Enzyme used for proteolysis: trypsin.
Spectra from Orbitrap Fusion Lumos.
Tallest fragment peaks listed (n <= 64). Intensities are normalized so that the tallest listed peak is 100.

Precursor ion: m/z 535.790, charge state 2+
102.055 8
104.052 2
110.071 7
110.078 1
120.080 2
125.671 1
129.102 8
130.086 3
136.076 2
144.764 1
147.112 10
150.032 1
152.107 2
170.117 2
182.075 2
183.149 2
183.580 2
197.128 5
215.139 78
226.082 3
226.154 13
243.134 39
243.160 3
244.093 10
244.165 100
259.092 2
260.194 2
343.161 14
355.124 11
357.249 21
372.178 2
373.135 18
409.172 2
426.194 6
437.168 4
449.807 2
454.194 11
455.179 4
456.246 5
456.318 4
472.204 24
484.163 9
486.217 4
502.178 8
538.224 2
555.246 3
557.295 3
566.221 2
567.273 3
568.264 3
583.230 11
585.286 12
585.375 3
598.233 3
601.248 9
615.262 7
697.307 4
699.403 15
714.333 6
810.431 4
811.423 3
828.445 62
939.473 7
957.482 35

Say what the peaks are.
147.112	y1
244.165	y2
357.249	y3
456.318	y4
699.403	y6
828.445	y7
957.482	y8
243.134	b2
372.178	b3
486.217	b4
615.262	b5
714.333	b6
129.102	y1-H2O
130.086	y1-NH3
226.154	y2-H2O
810.431	y7-H2O
811.423	y7-NH3
939.473	y8-H2O
598.233	b5-NH3
697.307	b6-NH3
215.139	a2
226.082	int EN-H2O
244.093	int EN
259.092	int EE
343.161	int NEV
355.124	int EEN-H2O
373.135	int EEN
456.246	int NEVI
472.204	int ENEV
502.178	int EENE
102.055	imm. E

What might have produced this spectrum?
LEENEVIPK (confident)

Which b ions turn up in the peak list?
b2, b3, b4, b5 and b6.

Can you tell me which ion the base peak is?
m/z 244.165, ion y2, the last 2 residues (PK), charge 1+.

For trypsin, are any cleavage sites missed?
Zero missed sites.